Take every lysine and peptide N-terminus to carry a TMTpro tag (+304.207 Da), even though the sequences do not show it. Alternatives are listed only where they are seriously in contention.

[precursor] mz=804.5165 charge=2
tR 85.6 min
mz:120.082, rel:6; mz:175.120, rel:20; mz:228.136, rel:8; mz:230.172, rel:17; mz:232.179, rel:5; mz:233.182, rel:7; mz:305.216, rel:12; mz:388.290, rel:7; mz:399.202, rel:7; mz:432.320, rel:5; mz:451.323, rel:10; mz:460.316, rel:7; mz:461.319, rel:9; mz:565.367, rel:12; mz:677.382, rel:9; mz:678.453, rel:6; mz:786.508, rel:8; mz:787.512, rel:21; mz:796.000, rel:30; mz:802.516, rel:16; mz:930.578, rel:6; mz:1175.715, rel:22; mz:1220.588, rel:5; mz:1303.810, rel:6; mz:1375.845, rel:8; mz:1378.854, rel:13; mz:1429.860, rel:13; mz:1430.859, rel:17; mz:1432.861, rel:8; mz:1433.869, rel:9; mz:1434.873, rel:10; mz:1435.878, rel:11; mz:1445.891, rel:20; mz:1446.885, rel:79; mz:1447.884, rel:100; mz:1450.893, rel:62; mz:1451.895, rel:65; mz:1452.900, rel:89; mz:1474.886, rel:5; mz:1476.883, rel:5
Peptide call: RVIEQLGGK
Reliability: 90%
PTMs: only the fixed ones
Error: +10.5 ppm
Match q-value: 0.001
Protein's organism: Mus musculus
Observed mass: 1607.018 Da
Order not fixed by the main ion series: V2-E4
Assigned peaks: 305.216 is tag ion; 451.323 is y1; 461.319 is b1; 565.367 is y3; 678.453 is y4; 796.000 is precursor-17^2; 802.516 is b4; 930.578 is b5

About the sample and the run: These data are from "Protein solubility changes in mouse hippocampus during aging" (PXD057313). The sample under study is from Mus musculus. Proteolytic enzyme: trypsin. Instrument: Orbitrap Exploris 480, HCD.